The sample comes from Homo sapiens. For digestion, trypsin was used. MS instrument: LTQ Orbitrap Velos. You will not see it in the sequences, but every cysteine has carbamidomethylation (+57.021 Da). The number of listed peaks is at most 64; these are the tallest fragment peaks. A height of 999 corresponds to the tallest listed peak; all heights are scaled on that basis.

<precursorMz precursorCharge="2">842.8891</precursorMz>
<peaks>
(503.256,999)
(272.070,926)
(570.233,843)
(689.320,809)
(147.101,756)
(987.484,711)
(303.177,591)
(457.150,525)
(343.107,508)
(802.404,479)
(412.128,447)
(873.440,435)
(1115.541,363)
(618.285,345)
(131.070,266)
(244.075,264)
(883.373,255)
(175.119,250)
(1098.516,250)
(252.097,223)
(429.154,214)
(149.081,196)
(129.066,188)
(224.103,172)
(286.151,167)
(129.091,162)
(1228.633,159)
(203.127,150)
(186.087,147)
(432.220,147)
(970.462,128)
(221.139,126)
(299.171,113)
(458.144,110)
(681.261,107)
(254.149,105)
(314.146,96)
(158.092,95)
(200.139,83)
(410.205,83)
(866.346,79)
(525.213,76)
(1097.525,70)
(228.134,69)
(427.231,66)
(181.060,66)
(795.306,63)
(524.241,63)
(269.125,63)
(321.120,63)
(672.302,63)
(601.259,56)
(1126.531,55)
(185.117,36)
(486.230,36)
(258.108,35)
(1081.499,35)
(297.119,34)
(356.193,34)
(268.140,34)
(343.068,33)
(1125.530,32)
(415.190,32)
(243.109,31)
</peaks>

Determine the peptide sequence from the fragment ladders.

Neutral mass 1683.764 Da (precursor m/z 842.8891, 2+).

Starting from water plus a proton (19.018), the y series reads from the C-terminus:
y1 175.119: +156.101 = R
y2 303.177: +128.058 = Q
y3 432.220: +129.043 = E
y4 503.256: +71.036 = A
y5 618.285: +115.029 = D
y6 689.320: +71.035 = A
y7 802.404: +113.084 = L/I
y8 873.440: +71.036 = A
y9 987.484: +114.044 = N
y10 1115.541: +128.057 = Q
y11 1228.633: +113.092 = L/I
MH+ - last y ion: 456.14 = residues not identified by this step

b ions, from the N-terminus, starting at a proton (1.007):
b? 272.070: +271.063 = residues not identified by this step
b? 343.107: +71.037 = A
b? 457.150: +114.043 = N
b? 570.233: +113.083 = L/I
b? 883.373: +313.140 = residues not identified by this step

So far the sequence reads [271.063]ANLQNALADAEQR, with masses in place of the unread parts. I and L are not distinguished.

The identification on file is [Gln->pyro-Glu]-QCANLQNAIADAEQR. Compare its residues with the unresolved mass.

271.063 Da is [Gln->pyro-Glu]-QC[Carbamidomethyl], whose residues add up to 271.063.
Calculated mass 1683.763 Da; observed 1683.764 Da.

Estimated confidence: almost certain, 99%
Peak identities: 158.092: y1-NH3+ | 175.119: y1+ | 186.087: int(AN) | 200.139: int(NL-CO) | 228.134: int(NL) | 243.109: int(QN) | 244.075: a2+ | 258.108: int(EQ) | 272.070: b2+ | 286.151: y2-NH3+ | 299.171: int(ANL) | 303.177: y2+ | 314.146: int(QNA) | 343.107: b3+ | 356.193: int(NLQ) | 415.190: y3-NH3+ | 427.231: int(ANLQ) | 429.154: a4+ | 432.220: y3+ | 457.150: b4+ | 486.230: y4-NH3+ | 503.256: y4+ | 570.233: b5+ | 601.259: y5-NH3+ | 618.285: y5+ | 681.261: b6-NH3+ | 689.320: y6+ | 795.306: b7-NH3+ | 802.404: y7+ | 866.346: b8-NH3+ | 873.440: y8+ | 883.373: b8+ | 970.462: y9-NH3+ | 987.484: y9+ | 1097.525: y10-H2O+ | 1098.516: y10-NH3+ | 1115.541: y10+ | 1228.633: y11+